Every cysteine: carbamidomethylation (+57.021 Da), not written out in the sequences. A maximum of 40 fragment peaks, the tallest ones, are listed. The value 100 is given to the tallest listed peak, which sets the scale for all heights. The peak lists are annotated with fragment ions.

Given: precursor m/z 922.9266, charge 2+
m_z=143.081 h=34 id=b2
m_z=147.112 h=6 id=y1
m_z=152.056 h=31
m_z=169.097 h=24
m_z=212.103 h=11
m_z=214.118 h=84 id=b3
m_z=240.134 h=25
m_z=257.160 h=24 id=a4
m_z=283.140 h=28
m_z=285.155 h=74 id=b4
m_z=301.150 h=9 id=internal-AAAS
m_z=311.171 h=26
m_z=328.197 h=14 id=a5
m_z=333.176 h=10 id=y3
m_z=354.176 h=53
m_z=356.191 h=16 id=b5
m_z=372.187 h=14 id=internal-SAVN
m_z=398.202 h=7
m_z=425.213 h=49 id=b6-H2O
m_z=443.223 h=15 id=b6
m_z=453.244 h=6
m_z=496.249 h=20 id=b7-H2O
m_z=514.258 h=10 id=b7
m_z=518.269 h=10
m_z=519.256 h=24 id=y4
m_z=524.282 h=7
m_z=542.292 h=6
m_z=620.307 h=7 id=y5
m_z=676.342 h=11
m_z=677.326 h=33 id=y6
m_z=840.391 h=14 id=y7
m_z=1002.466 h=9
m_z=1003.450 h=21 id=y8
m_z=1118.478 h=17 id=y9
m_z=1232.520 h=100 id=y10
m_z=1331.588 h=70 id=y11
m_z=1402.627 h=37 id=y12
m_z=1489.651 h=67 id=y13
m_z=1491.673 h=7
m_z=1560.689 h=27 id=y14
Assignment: AAAAASAVNDYYGTWGQ[+0.9840]K
Assignment confidence: 0.90
PTMs: deamidation on Q17 | Formula: C82H117N21O28 | Calculated mass: 1843.8377 Da | Precursor error: +0.5 ppm | Matched intensity: 75% | Backbone bonds with an ion: 15 of 17 | From protein: C3H1-type domain-containing protein (CELE_Y53G8AR.9, Q9N3F7) | Location: 294-311 | Observed mass: 1843.839 Da | Stretches of unproven order: G16-Q17

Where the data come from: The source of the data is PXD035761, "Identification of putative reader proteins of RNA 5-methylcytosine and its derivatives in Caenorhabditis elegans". Organism of origin: Caenorhabditis elegans. Conditions of this sample: material: whole worm lysate, RNA bait pulldown; time: gravid adult; medium: NGM plates with E. coli HB101. Proteolytic enzyme: trypsin. Measurements were performed with Q Exactive as the instrument. Note that fragments of known charge are reported as if singly charged.